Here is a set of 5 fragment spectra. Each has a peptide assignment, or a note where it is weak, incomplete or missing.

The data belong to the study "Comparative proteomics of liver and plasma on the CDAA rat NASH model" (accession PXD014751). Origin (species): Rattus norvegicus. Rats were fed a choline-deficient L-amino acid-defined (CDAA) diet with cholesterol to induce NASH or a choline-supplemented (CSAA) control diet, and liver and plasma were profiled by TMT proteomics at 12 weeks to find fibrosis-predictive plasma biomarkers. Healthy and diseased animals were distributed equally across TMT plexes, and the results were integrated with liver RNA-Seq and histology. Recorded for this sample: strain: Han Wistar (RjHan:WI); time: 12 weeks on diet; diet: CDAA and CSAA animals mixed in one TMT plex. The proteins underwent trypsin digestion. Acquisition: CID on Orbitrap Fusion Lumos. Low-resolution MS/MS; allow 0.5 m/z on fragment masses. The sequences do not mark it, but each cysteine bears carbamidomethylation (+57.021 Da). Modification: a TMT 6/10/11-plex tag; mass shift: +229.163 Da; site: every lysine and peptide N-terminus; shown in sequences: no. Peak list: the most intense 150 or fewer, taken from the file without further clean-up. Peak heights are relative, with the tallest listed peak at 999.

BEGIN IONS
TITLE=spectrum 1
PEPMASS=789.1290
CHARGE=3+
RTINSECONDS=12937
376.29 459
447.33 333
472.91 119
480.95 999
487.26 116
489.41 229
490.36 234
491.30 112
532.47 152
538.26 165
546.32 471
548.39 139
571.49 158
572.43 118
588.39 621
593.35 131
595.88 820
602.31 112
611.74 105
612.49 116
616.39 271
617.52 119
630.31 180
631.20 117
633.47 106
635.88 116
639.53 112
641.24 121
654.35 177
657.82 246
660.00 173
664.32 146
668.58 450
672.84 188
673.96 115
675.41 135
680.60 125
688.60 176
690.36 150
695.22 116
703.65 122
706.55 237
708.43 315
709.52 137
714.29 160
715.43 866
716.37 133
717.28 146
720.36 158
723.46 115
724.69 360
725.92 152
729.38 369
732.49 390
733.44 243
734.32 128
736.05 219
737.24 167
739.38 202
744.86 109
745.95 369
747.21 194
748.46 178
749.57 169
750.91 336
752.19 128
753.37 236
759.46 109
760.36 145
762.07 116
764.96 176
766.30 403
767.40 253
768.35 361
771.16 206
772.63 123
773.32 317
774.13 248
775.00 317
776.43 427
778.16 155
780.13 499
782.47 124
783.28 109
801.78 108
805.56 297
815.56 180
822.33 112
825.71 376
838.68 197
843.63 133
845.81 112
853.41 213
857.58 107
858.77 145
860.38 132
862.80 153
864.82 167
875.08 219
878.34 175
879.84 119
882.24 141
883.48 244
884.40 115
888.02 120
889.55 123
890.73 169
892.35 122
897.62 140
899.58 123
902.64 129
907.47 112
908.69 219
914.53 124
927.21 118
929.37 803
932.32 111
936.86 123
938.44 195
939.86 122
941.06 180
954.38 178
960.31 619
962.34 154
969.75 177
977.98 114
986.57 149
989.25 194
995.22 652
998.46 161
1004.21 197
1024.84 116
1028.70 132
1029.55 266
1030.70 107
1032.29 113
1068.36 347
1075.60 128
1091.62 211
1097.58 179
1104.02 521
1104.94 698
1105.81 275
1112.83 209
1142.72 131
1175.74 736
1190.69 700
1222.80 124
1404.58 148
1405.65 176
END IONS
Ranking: {"SAVEVAQDIFDAVGKK at M+1": "very high"}
Peak identities: 376.29 y(1)+, 480.95 y(5)++, 487.26 b(3)+, 616.39 b(4)+, 617.52 b(4)+ isotope, 668.58 y(8)++, 715.43 b(5)+, 716.37 b(5)+ isotope, 729.38 b(12)-H2O++, 825.71 y(11)++, 875.08 y(12)++, 889.55 y(4)+, 914.53 b(7)+, 989.25 y(14)++, 995.22 b(15)++, 1024.84 y(15)++, 1029.55 b(8)+, 1030.70 b(8)+ isotope, 1075.60 y(6)+, 1142.72 b(9)+, 1222.80 y(7)+

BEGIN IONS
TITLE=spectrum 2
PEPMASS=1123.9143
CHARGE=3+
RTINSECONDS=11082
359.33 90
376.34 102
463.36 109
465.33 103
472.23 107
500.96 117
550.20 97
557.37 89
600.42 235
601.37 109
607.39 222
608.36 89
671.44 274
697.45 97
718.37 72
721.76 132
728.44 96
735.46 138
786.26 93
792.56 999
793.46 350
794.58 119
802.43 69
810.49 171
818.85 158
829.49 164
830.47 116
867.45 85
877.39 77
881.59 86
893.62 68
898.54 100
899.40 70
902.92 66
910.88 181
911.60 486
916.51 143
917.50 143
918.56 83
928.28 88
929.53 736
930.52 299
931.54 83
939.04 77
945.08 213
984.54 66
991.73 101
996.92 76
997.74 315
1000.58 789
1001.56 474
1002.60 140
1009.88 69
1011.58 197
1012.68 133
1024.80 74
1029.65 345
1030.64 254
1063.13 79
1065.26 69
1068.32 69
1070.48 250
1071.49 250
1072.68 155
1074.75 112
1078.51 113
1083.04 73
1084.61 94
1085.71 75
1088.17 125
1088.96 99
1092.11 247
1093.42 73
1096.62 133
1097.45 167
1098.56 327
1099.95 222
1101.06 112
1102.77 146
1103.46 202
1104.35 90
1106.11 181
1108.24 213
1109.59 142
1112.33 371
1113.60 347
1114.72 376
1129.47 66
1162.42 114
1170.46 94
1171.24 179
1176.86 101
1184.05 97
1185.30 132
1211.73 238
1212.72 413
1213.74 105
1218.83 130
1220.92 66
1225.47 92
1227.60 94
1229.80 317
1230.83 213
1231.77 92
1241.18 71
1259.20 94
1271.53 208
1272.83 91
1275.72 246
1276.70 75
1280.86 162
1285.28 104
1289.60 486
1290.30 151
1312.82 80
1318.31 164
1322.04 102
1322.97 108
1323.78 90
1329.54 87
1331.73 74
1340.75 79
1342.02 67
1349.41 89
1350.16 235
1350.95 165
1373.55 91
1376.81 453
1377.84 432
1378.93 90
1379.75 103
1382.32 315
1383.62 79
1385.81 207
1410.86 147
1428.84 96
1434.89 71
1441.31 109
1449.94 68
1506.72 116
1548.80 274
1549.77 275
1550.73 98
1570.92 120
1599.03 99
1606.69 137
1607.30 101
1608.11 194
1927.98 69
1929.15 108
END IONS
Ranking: {"ELQAGTSLSLFGDSYETQ[+0.9840]VIAHGQGSSK": "low"}
Peak identities: 359.33 b(1)+ or y(1)-NH3+, 376.34 y(1)+, 463.36 y(2)+, 465.33 y(7)++, 500.96 y(8)++, 557.37 y(9)++, 600.42 b(3)+, 601.37 b(3)+ isotope, 607.39 y(4)+, 608.36 y(4)+ isotope, 671.44 b(4)+, 718.37 y(5)-NH3+, 728.44 b(5)+, 735.46 y(5)+, 792.56 y(6)+, 793.46 y(6)+ isotope, 829.49 b(6)+, 898.54 b(7)-H2O+, 899.40 b(7)-H2O+ isotope, 911.60 y(15)++, 916.51 b(7)+, 929.53 y(7)+, 930.52 y(7)+ isotope, 997.74 y(17)++, 1000.58 y(8)+, 1001.56 y(8)+ isotope, 1011.58 b(8)-H2O+, 1012.68 b(8)-H2O+ isotope, 1029.65 b(8)+, 1030.64 b(8)+ isotope, 1096.62 y(9)-NH3+, 1098.56 b(9)-H2O+, 1113.60 y(9)+, 1171.24 y(20)++, 1211.73 b(10)-H2O+, 1212.72 y(10)+, 1213.74 y(10)+ isotope, 1227.60 y(21)++, 1229.80 b(10)+, 1230.83 b(10)+ isotope, 1271.53 y(22)++, 1280.86 b(22)-H2O++, 1289.60 b(22)++, 1318.31 b(23)++, 1322.04 y(23)++, 1350.16 y(24)++, 1376.81 b(11)+, 1377.84 b(11)+ isotope, 1382.32 b(24)++, 1385.81 y(25)++, 1410.86 b(25)++, 1449.94 y(26)++, 1548.80 b(13)+, 1549.77 b(13)+ isotope, 1927.98 b(16)+

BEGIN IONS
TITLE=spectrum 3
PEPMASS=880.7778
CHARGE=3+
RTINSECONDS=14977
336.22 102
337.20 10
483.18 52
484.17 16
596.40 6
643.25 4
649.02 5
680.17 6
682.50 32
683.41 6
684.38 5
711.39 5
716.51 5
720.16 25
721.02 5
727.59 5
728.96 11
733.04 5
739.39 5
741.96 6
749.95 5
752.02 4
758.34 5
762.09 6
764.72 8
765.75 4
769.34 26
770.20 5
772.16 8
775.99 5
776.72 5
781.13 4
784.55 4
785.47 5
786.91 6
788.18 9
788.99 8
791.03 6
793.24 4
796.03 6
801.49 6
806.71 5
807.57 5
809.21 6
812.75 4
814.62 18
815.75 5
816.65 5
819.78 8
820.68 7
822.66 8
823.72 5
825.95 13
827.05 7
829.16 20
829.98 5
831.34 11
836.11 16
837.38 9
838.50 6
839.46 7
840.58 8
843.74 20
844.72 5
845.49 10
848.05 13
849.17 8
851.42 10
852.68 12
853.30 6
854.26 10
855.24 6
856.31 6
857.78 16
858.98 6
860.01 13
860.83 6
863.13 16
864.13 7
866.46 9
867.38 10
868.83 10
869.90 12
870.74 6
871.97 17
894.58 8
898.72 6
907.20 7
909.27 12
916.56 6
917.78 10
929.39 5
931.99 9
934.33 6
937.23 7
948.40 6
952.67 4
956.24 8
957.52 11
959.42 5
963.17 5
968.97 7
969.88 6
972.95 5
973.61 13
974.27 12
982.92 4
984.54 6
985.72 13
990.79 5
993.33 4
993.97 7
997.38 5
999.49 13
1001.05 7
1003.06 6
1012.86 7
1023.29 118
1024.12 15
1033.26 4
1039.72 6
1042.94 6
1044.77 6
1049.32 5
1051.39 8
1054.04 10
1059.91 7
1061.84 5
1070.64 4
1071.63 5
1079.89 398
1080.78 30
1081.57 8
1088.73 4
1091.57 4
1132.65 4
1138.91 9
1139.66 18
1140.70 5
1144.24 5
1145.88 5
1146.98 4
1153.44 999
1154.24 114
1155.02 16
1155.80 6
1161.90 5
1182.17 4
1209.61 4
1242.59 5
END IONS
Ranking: {"VLIEAMVDRAEAECEVLFPGY": "high"}
Peak identities: 336.22 y(3)+, 483.18 y(4)+, 484.17 y(4)+ isotope, 720.16 b(11)-H2O++, 829.16 b(13)++, 1023.29 b(16)++, 1079.89 b(17)++, 1153.44 b(18)++

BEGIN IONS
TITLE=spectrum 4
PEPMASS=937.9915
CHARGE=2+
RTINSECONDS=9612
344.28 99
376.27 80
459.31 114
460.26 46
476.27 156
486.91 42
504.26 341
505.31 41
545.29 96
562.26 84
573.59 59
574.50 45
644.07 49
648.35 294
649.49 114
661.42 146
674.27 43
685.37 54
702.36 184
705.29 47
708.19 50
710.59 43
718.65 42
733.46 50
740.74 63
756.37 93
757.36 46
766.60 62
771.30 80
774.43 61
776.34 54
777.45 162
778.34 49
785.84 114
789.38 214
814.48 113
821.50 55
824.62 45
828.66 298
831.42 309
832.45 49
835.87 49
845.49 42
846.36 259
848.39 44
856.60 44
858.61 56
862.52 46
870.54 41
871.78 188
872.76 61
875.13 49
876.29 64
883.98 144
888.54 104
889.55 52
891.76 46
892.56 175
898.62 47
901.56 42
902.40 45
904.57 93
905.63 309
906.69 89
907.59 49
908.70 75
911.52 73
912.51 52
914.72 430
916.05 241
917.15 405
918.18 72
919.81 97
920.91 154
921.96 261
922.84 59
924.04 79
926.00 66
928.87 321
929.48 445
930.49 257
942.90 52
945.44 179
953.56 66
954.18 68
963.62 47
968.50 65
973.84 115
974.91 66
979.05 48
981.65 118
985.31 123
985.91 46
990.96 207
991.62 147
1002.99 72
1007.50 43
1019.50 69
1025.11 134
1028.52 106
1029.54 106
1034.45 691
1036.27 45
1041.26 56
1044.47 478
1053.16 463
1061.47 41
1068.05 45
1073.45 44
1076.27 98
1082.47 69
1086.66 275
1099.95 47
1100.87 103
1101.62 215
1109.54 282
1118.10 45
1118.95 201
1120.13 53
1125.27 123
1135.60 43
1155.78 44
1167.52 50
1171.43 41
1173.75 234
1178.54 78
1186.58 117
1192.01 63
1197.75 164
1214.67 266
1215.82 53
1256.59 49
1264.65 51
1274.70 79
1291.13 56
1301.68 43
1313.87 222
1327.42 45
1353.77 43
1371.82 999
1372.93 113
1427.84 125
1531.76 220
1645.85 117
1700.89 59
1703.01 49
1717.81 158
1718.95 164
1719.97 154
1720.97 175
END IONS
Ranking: {"NCPTSGVVGLVNCLR": "very high"}
Peak identities: 344.28 b(1)+, 476.27 a(2)+, 504.26 b(2)+, 505.31 b(2)+ isotope, 545.29 y(4)-NH3+, 562.26 y(4)+, 661.42 y(5)+, 674.27 a(4)+, 685.37 b(4)-NH3+, 702.36 b(4)+, 756.37 y(6)-H2O+, 757.36 y(6)-H2O+ isotope, 771.30 b(5)-H2O+, 774.43 y(6)+, 789.38 b(5)+, 814.48 y(7)-NH3+, 831.42 y(7)+, 832.45 y(7)+ isotope, 846.36 b(6)+, 929.48 prec-H2O++, 930.49 y(8)+, 945.44 b(7)+, 1029.54 y(9)+, 1044.47 b(8)+, 1086.66 y(10)+, 1101.62 b(9)+, 1173.75 y(11)+, 1214.67 b(10)+, 1215.82 b(10)+ isotope, 1274.70 y(12)+, 1353.77 y(13)-H2O+, 1371.82 y(13)+, 1372.93 y(13)+ isotope, 1427.84 b(12)+, 1531.76 y(14)+, 1700.89 b(14)+

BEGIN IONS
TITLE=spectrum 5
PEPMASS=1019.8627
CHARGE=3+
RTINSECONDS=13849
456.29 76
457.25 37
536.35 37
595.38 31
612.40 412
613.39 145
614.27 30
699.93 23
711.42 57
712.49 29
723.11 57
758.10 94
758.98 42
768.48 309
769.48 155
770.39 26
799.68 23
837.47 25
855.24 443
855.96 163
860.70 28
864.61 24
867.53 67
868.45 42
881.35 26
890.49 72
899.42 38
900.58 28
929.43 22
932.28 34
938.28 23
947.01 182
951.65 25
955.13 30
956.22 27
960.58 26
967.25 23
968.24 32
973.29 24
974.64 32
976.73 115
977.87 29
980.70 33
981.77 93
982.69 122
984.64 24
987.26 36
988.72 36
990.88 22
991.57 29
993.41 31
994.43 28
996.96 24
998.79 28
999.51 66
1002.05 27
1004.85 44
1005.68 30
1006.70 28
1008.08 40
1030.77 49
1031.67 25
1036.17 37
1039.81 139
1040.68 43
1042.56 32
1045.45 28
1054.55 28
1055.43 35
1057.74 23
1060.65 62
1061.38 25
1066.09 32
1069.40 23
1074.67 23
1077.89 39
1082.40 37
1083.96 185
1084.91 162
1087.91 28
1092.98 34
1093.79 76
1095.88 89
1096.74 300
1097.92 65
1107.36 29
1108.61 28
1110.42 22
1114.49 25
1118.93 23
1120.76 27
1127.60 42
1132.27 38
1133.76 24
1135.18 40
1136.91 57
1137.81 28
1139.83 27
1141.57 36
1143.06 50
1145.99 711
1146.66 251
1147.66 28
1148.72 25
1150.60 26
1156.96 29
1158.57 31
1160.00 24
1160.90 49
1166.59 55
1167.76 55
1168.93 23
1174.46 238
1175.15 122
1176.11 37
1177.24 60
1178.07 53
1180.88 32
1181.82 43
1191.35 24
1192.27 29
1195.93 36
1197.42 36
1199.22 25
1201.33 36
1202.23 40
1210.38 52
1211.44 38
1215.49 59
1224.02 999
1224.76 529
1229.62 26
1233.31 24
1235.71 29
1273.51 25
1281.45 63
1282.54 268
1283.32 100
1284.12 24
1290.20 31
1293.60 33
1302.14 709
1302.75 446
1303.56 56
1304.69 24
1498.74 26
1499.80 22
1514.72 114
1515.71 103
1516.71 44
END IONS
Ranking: {"HTIQGDYIDTM[+15.9949]EEIADLVGVRPNLL": "moderate"}
Peak identities: 456.29 y(4)+, 612.40 y(5)+, 613.39 y(5)+ isotope, 711.42 y(6)+, 712.49 y(6)+ isotope, 768.48 y(7)+, 867.53 y(8)+, 868.45 y(8)+ isotope, 980.70 y(9)+, 981.77 b(15)++, 1039.81 b(16)++, 1095.88 b(17)++ or y(10)+, 1145.99 b(18)++, 1146.66 y(20)++, 1174.46 b(19)++, 1175.15 y(21)++, 1224.02 b(20)++, 1302.14 b(21)++